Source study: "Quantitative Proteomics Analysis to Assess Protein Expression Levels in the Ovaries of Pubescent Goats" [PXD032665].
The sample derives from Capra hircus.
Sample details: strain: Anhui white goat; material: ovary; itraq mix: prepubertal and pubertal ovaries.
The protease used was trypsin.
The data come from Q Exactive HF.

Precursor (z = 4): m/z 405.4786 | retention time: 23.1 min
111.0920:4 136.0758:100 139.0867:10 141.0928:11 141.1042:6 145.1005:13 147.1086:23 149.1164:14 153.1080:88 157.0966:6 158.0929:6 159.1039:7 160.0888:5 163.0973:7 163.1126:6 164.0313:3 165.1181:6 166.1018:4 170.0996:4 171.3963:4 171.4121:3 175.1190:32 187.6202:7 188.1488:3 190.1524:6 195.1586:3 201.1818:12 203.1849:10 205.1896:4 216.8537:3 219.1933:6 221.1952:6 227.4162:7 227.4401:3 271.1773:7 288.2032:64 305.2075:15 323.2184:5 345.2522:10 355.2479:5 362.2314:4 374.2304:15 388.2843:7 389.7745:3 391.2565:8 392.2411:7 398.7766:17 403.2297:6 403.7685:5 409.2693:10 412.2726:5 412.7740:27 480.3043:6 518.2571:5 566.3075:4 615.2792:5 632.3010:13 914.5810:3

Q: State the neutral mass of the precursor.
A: 1617.885 Da [(m/z − 1.00728) × 4].

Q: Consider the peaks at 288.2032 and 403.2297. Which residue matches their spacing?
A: With a residue mass of 115.0269, aspartate (D) matches the gap of 115.0265.

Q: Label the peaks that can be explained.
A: 175.1190 (y1), 288.2032 (y2), 403.2297 (y3), 518.2571 (y4), 632.3010 (y5), 392.2411 (b1), 412.7740 (b2++), 158.0929 (y1-NH3), 271.1773 (y2-NH3), 615.2792 (y5-NH3), 403.7685 (b2-H2O++), 136.0758 (imm(Y))

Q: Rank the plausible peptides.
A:
- (itraq8)-SK(itraq8)YNDDIR (0.99)

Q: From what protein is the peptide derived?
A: Mitochondrial fission 1 protein (CLDN15, A0A8C2RIW7), residues 48 to 55 (other genes whose proteins hold it: 1).

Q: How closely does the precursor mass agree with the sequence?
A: Taking 405.4807 as the calculated m/z, the error equals -5.1 ppm.